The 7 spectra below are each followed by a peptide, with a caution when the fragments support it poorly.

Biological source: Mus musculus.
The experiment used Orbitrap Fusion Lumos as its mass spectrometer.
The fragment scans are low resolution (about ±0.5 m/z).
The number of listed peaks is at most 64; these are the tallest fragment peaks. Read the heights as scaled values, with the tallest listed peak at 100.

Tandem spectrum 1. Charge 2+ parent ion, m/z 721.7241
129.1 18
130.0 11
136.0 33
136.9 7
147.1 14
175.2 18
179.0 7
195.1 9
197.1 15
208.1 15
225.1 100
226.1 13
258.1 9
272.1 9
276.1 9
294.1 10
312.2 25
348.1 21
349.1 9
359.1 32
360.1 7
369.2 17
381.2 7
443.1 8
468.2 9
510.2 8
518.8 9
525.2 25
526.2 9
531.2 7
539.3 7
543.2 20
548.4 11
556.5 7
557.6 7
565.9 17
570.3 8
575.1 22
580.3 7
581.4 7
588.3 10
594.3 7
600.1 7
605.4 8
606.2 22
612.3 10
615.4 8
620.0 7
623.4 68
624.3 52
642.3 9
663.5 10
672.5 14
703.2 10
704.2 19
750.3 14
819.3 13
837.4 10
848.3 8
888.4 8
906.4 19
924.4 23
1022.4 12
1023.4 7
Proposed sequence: SHSS[Phospho]SS[Phospho]S[Phospho]PSPSR
Certainty: outside chance, 15%
Also possible: SHSS[Phospho]SS[Phospho]SPS[Phospho]PSR - outside chance, 10%; SHSS[Phospho]SSS[Phospho]PS[Phospho]PSR - outside chance, 10%; SHSSS[Phospho]S[Phospho]S[Phospho]PSPSR - outside chance, 5%
The site of the modification is ambiguous.
Annotated peaks (best match):
175.2 y1
197.1 a2
225.1 b2
294.1 b3-H2O
312.2 b3
359.1 y3
360.1 y3 iso1
381.2 b4-H3PO4
468.2 b5-H3PO4
525.2 y5-H2O
526.2 y5-H2O iso1
543.2 y5
612.3 y6-H3PO4

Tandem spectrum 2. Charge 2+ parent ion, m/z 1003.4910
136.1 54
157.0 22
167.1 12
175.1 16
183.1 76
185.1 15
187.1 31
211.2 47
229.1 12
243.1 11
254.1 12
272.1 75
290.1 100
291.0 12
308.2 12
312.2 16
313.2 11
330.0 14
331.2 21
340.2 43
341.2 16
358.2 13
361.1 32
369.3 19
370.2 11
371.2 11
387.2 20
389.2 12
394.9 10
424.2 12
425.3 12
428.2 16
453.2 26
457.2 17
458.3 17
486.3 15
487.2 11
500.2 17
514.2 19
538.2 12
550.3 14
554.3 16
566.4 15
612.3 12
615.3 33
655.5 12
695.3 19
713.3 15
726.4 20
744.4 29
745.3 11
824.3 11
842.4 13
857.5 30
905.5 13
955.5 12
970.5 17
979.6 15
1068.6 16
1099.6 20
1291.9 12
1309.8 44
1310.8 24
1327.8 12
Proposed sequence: SSDVPLPLELLETGGS[Phospho]PSK
Certainty: secure, 98%
Also possible: none
Annotated peaks:
157.0 b2-H2O
175.1 b2
272.1 b3-H2O
290.1 b3
331.2 y3
361.1 a4
371.2 b4-H2O
389.2 b4
457.2 y5-H3PO4
486.3 b5
514.2 y6-H3PO4
538.2 y5-NH3
612.3 y6
615.3 y7-H3PO4
695.3 y7-H2O or y13-H2O++
713.3 y7
744.4 y8-H3PO4
745.3 y8-H3PO4 iso1
824.3 y8-H2O
842.4 y8
857.5 y9-H3PO4
955.5 y9
970.5 y10-H3PO4
1068.6 y10
1099.6 y11-H3PO4
1309.8 y13-H3PO4

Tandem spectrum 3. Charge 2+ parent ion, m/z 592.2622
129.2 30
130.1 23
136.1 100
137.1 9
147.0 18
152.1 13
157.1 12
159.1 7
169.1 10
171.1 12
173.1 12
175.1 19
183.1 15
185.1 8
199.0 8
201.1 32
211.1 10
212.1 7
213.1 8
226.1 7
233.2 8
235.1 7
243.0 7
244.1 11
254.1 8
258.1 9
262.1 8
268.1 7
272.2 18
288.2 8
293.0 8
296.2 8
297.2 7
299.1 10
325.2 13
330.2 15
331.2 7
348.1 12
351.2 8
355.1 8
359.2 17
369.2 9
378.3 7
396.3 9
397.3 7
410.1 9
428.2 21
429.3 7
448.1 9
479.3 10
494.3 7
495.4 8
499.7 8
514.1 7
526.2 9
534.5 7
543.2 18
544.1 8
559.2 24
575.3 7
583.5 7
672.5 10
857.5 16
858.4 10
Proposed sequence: EVGGALMS[Phospho]PSR
Certainty: secure, 98%
Also possible: none
Annotated peaks:
157.1 y1-H2O
175.1 y1
201.1 a2
211.1 b2-H2O
244.1 y2-H2O
258.1 a3
262.1 y2
268.1 b3-H2O
325.2 b4-H2O
359.2 y3
396.3 b5-H2O
428.2 y4-H3PO4
526.2 y4
543.2 p-H3PO4++
559.2 y5-H3PO4
583.5 p-H2O++
672.5 y6-H3PO4
857.5 y9-H3PO4
858.4 y9-H3PO4 iso1

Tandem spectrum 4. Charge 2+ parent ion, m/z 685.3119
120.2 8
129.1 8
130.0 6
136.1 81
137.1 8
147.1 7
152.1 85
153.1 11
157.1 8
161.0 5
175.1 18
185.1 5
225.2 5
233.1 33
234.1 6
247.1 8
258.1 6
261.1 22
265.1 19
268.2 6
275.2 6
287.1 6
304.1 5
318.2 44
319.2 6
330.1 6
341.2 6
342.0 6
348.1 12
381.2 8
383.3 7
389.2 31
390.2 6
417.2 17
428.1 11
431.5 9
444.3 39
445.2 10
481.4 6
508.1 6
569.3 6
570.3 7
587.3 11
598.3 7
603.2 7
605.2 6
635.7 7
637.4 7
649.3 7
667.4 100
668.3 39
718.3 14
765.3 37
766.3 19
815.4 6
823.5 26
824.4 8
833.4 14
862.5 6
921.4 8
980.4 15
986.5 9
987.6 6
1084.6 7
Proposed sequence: TSPYGVPGS[Phospho]PATR
Certainty: secure, 98%
Also possible: none
Annotated peaks:
136.1 imm. Y
157.1 y1-H2O
161.0 a2
175.1 y1
268.2 b3-H2O
330.1 y3-NH3
383.3 y7++
444.3 y4
445.2 y4 iso1
570.3 y6-H3PO4
587.3 b6-H2O
605.2 b6
667.4 y7-H3PO4
765.3 y7
823.5 y9-H3PO4
824.4 y9-H3PO4 iso1
921.4 y9
986.5 y10-H3PO4
987.6 y10-H3PO4 iso1
1084.6 y10

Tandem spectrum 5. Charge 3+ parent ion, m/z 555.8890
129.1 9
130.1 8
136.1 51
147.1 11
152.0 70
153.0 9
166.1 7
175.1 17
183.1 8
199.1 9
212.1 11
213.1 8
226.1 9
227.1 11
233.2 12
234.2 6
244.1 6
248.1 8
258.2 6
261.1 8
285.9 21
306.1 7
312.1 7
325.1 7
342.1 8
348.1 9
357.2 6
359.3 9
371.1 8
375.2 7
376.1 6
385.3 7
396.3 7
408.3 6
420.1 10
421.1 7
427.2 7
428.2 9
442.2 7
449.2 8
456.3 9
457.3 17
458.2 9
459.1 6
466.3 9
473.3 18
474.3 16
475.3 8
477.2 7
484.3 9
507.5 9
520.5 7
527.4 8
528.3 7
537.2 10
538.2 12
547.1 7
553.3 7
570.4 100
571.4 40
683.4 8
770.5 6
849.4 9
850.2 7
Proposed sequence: NS[Phospho]SGSSES[Phospho]SLPNLAR
Certainty: outside chance, 25%
Also possible: NS[Phospho]S[Phospho]GSSESSLPNLAR - outside chance, 15%; NS[Phospho]SGSS[Phospho]ESSLPNLAR - outside chance, 10%; NSS[Phospho]GSSES[Phospho]SLPNLAR - outside chance, 10%
The site of the modification is ambiguous.
Annotated peaks (best match):
175.1 y1
285.9 y5++
359.3 y3
456.3 y4-NH3
473.3 y4
553.3 y5-NH3
570.4 y5
571.4 y5 iso1
683.4 y6
770.5 y7

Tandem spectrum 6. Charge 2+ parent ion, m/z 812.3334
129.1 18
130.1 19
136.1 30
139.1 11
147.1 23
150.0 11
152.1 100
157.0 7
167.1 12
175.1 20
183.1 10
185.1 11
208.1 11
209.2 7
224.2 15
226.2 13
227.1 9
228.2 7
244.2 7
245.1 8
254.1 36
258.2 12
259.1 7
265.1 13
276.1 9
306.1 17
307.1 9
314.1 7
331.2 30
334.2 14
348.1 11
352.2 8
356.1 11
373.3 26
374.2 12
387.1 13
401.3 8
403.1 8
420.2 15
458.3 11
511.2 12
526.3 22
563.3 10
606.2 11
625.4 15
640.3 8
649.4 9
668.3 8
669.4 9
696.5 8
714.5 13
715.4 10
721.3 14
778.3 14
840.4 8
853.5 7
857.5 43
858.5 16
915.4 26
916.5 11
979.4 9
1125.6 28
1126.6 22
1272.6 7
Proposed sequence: S[Phospho]PSFPIHEEDEEK
Certainty: favoured, 70%
Also possible: SPS[Phospho]FPIHEEDEEK - outside chance, 25%
The site of the modification is ambiguous.
Annotated peaks (best match):
129.1 y1-H2O
130.1 y1-NH3
147.1 y1
167.1 b2-H3PO4
254.1 b3-H3PO4
258.2 y2-H2O
265.1 b2
276.1 y2
352.2 b3
401.3 b4-H3PO4
458.3 y7++
563.3 y9++
649.4 y5
778.3 y6
915.4 y7
916.5 y7 iso1
1125.6 y9
1126.6 y9 iso1
1272.6 y10

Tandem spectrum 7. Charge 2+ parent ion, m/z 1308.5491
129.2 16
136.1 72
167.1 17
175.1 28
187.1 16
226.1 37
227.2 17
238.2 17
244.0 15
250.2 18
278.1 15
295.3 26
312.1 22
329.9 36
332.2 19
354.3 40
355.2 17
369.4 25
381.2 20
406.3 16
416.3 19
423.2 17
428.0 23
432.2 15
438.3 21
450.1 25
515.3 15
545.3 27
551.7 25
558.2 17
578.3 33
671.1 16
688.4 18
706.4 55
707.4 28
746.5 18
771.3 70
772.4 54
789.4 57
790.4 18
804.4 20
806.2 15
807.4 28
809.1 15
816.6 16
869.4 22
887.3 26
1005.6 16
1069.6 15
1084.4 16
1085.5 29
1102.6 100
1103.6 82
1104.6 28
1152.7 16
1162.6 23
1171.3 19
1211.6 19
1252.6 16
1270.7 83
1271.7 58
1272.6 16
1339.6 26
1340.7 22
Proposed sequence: GPES[Phospho]PQKT[Phospho]PPS[Phospho]PAPPSFEEQLR
Certainty: secure, 98%
Also possible: none
Annotated peaks:
175.1 y1
416.3 y3
423.2 a4
450.1 b5-H3PO4
545.3 y4
578.3 b6-H3PO4
706.4 b7-H3PO4
707.4 b7-H3PO4 iso1
804.4 b7
816.6 y14++
887.3 b8-H3PO4
1005.6 y8
1085.5 y9-NH3
1102.6 y9
1103.6 y9 iso1
1162.6 b10-NH3
1252.6 y11-H2O
1270.7 y11
1271.7 y11 iso1
1339.6 y12-H3PO4
1340.7 y12-H3PO4 iso1